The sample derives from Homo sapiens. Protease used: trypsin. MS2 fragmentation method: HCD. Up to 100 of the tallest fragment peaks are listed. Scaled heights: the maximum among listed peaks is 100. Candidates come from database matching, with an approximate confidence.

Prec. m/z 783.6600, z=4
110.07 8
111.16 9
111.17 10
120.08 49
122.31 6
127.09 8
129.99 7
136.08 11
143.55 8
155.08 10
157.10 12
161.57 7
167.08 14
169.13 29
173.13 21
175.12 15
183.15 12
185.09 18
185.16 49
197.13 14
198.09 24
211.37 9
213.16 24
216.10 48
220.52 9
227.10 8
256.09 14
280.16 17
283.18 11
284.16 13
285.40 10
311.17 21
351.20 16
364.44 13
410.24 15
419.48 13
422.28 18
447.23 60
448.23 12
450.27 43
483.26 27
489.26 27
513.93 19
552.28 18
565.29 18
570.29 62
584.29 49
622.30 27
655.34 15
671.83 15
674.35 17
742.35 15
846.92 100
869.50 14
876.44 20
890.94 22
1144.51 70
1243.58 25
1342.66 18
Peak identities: 175.12 -> y1, 447.23 -> y4, 584.29 -> y5, 655.34 -> y6, 742.35 -> y7, 1144.51 -> y11, 1243.58 -> y12, 622.30 -> y12++, 1342.66 -> y13, 671.83 -> y13++, 448.23 -> y13+++, 846.92 -> y17++, 213.16 -> b2, 869.50 -> b8, 410.24 -> b4-H2O, 185.16 -> a2, 127.09 -> internal-PG-CO, 155.08 -> internal-PG, 157.10 -> internal-PS-CO, 167.08 -> internal-PS-H2O, 169.13 -> internal-PV-CO, 185.09 -> internal-PS, 197.13 -> internal-PV, 198.09 -> internal-NT-H2O, 216.10 -> internal-NT, 351.20 -> internal-PGPV, 450.27 -> internal-PGPVV, 483.26 -> internal-PSLGQ, 570.29 -> internal-PSLGQS, 110.07 -> immonium H
Best candidate: LVNTLNTIPSLGQSPGPVVVSNNSSAHGSQR isolated at M+1
Chance of being right: 0.80
Other candidates: LVNTLNTIPSLGQ[+0.9840]SPGPVVVSNNSSAHGSQR, probability 0.05
The extra dalton could be deamidation or an isotope peak.
From protein: Pogo transposable element with ZNF domain (POGZ, Q7Z3K3); Location: 320-350; Species: Homo sapiens; Precursor neutral mass: 3130.611 Da (M+1 peak)